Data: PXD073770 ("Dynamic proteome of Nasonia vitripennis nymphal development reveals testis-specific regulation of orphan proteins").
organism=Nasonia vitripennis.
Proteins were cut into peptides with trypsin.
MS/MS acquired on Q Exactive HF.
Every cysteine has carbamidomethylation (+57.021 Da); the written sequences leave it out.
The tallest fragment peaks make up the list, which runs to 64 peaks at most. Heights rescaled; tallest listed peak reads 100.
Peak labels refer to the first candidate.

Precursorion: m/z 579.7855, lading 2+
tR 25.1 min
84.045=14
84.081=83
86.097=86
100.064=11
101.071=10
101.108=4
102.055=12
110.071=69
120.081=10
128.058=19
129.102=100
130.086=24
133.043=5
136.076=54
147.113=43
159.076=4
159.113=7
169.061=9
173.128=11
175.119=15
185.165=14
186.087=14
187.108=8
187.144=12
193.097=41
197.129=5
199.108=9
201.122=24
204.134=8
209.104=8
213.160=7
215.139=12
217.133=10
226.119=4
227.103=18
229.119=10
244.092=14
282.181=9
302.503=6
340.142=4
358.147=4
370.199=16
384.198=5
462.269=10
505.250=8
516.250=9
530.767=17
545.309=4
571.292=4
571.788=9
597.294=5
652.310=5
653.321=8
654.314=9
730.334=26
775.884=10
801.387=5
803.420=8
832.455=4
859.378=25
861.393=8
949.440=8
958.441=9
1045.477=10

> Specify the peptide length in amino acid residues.
The peptide is 11 residues long.

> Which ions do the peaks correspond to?
ion	m/z
y1+ +K	147.113
y7+	730.334
y8+ +E	859.378
y9+ +V	958.441
y10+ +S	1045.477
b2+ +IS	201.122
y1-H2O+	129.102
y1-NH3+	130.086
b3-H2O+	282.181
a2+	173.128
E-H2O immonium	84.045
K-NH3 immonium	84.081
L/I immonium	86.097
K immonium	101.108
E immonium	102.055

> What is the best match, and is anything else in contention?
ISVEGPENGEK
Match probability: 99%
Other contenders: -

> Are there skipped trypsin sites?
None.

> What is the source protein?
rRNA 2'-O-methyltransferase fibrillarin (100117537, A0A7M7GAR8), residues 126 to 136.